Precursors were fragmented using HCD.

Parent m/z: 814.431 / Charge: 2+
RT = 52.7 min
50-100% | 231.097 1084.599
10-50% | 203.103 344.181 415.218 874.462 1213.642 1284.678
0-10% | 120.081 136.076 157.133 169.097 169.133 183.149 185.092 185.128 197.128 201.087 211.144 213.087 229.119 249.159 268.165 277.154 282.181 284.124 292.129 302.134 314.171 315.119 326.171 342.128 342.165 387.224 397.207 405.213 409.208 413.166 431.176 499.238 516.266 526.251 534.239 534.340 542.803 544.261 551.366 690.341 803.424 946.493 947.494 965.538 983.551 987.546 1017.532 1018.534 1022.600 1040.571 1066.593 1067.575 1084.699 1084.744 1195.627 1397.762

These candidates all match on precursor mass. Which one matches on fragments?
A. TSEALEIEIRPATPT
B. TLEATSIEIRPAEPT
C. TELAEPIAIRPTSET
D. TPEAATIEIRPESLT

Choice C (TELAEPIAIRPTSET). Counting the matched b and y ions gives 0 for A, 5 for B, 14 for C and 0 for D.

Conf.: 0.99
Peak identities: y5+ (534.239); y6+ (690.341); y7+ (803.424); y8+ (874.462); y9+ (987.546); y10+ (1084.599); y10++ (542.803); y11+ (1213.642); y12+ (1284.678); y13+ (1397.762); b2+ (231.097); b3+ (344.181); b4+ (415.218); b5+ (544.261); y10-H2O+ (1066.593); y10-NH3+ (1067.575); y11-H2O+ (1195.627); b2-H2O+ (213.087); b3-H2O+ (326.171); b4-H2O+ (397.207); b5-H2O+ (526.251); a2+ (203.103); a4+ (387.224); a5+ (516.266); internal LA-CO (157.133); internal PI-CO (183.149); internal LA (185.128); internal AE (201.087); internal PI (211.144); internal PIA (282.181); internal ELA (314.171); internal PIAIR (551.366)